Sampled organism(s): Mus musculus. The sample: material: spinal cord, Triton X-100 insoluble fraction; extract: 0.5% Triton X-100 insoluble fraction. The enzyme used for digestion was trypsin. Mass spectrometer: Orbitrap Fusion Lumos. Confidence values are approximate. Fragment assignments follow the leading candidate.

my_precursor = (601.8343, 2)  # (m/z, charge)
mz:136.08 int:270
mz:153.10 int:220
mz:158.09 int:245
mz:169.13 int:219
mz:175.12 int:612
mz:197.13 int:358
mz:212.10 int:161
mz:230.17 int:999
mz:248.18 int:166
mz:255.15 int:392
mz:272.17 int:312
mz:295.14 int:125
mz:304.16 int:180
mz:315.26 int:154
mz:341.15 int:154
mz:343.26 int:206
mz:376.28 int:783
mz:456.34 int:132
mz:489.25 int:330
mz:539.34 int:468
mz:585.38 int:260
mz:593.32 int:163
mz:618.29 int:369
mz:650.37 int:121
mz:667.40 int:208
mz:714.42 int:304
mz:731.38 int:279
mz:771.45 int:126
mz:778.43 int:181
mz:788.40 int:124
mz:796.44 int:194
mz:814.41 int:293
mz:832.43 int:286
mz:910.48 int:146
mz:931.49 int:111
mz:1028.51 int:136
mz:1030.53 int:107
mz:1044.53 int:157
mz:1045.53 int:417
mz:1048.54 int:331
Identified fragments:
  175.12 y1+ +R
  272.17 y2+ +P
  585.38 y5+ +LTV
  714.42 y6+ +E
  489.25 b3+ +[+229.1629]-GSD
  618.29 b4+ +E
  731.38 b5+ +L
  832.43 b6+ +T
  931.49 b7+ +V
  158.09 y1-NH3+
  255.15 y2-NH3+
  814.41 b6-H2O+
  593.32 precursor-NH3++
  230.17 intact tag
Top candidate: [+229.1629]-GSDELTVPR, confident
Elemental formula: C48[13C]4H88N13[15N]O18
Calculated monoisotopic mass: 1201.6506 Da
Cleavages seen: 6 of 8
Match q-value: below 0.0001
From protein: SRC kinase signaling inhibitor 1 (Srcin1, Q9QWI6)
Location: 1053-1061
Order not shown by the fragments: G1-D3